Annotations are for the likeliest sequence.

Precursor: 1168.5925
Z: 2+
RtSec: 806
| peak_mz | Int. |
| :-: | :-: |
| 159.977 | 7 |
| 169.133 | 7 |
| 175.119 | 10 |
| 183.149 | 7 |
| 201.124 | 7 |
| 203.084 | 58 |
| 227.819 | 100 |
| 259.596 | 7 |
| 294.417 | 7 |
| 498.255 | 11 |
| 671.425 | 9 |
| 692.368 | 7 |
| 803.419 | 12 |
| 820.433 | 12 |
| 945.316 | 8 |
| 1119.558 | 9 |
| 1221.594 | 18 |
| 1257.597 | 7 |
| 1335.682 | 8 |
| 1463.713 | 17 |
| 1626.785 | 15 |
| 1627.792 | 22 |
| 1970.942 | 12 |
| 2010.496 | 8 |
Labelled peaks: a2 169.133, y1 175.119, int PGITE 498.255, y5 692.368, y6-NH3 803.419, y6 820.433, y10 1221.594, y12 1463.713, y13 1626.785, b15-NH3 1627.792
Putative peptide: VPGITELYELSQADQEQFLR - probable, 90%
Modified residues: none
Formula: C104H162N26O35
Precursor error: +0.4 ppm
Matched intensity: 34%
Cleavages seen: 6 of 19
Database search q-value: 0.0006

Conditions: The enzyme used for digestion was trypsin. MS instrument: Orbitrap Exploris 240.